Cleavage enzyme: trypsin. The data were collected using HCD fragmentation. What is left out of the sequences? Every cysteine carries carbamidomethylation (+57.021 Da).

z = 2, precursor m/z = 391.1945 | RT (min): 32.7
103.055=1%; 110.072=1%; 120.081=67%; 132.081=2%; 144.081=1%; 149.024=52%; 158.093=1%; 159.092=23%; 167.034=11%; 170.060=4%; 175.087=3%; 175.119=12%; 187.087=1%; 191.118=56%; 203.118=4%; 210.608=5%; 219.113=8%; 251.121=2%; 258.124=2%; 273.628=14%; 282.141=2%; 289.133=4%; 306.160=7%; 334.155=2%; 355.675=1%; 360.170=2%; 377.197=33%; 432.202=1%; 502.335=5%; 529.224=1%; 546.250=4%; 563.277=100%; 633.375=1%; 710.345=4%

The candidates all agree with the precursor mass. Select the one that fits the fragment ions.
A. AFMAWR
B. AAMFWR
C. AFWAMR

C = AFWAMR. Totals of matched b and y ions: 6 for A, 3 for B and 8 for C.

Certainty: 0.99
Ions assigned:
120.081: immonium F
158.093: y1-NH3
159.092: immonium W
175.119: y1
191.118: a2
219.113: b2
258.124: internal WA
273.628: y4-NH3 2+
282.141: y4 2+
289.133: y2-NH3
306.160: y2
334.155: internal FW
355.675: y5 2+
360.170: y3-NH3
377.197: y3
546.250: y4-NH3
563.277: y4
710.345: y5